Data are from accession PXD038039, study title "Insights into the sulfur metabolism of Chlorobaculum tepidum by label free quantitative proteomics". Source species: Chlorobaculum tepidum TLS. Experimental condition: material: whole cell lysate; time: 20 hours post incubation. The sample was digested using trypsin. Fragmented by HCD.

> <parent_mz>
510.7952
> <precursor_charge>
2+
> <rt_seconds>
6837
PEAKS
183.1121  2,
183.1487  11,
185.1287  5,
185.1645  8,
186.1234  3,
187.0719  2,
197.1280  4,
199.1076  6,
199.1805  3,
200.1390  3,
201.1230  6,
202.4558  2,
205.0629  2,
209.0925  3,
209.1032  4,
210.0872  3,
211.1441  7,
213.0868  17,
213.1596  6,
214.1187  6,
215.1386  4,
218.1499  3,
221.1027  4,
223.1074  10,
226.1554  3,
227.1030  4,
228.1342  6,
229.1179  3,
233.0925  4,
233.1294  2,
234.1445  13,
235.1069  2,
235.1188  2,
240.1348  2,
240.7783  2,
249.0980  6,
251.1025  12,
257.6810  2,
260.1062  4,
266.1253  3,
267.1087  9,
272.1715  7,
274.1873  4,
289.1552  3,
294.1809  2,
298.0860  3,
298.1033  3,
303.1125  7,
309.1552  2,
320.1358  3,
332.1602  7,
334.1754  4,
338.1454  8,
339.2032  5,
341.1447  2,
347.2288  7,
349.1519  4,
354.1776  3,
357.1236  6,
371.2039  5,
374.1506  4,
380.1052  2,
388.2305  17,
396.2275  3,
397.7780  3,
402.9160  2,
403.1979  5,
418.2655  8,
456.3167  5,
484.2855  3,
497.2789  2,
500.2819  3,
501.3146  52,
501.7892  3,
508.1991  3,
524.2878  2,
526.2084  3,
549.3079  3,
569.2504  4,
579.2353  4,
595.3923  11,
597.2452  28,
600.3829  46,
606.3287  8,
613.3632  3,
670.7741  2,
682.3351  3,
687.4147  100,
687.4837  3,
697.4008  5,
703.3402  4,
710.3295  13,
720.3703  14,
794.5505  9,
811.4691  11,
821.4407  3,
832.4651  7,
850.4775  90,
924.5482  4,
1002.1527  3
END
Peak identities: 274.1873: y2, 388.2305: y3, 501.3146: y4, 600.3829: y5, 687.4147: y6, 850.4775: y7, 334.1754: b3, 371.2039: y3-17, 484.2855: y4-17, 832.4651: y7-18, 403.1979: b4-18, 501.7892: precursor-18^2, 185.1645: int. VL-28, 186.1234: int. NV-28, 200.1390: int. LN-28, 213.1596: int. VL, 214.1187: int. NV, 223.1074: int. YS-28, 228.1342: int. LN, 233.0925: int. YS-18, 251.1025: int. YS
Hits: {"GIYSVLNVR": 0.99}
Mods: none | Molecular formula: C46H77N13O13 | Calculated mass: 1019.5764 Da | Matched intensity: 50% | Bond coverage: 6 of 8 | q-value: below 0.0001 | Protein's organism: Chlorobaculum tepidum | Precursor neutral mass: 1019.576 Da